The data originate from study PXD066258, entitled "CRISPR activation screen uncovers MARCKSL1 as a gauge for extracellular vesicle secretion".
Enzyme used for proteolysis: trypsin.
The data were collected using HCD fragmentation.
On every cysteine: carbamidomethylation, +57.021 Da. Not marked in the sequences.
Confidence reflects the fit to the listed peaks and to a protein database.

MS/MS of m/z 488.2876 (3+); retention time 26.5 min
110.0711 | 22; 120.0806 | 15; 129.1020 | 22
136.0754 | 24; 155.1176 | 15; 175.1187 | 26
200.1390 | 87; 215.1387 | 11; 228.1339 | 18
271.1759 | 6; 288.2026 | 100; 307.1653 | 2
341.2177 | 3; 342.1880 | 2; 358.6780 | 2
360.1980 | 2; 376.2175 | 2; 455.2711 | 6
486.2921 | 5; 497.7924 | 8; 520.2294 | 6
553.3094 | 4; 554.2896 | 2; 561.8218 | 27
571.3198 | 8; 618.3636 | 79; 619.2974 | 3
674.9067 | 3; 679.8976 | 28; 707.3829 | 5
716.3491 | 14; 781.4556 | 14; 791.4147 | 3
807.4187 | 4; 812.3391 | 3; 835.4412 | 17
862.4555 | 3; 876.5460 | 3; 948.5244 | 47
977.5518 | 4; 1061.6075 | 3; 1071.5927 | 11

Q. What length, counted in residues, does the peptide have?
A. It has 13 residues.

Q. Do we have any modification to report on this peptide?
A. None to report.

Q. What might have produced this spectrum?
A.
- NIIQGRPLPADLR: 99%

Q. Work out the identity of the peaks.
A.
288.2026 y2
200.1390 a2
618.3636 y11²⁺
561.8218 y10²⁺
175.1187 y1
228.1339 b2
781.4556 y7
497.7924 y9²⁺
571.3198 y5
271.1759 y2-NH3
455.2711 int(IQGR)
486.2921 b9-H2O²⁺
977.5518 y9-NH3
553.3094 y5-H2O
674.9067 y12²⁺
341.2177 b3
342.1880 int(QGR)
554.2896 y5-NH3

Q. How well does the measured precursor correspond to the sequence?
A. The theoretical m/z is 488.2878, which gives an error of -0.4 ppm.

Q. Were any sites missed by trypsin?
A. Missed sites: 0.

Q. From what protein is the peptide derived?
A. TBC1 domain family member 23 (TBC1D23, Q9NUY8), residues 38 to 50.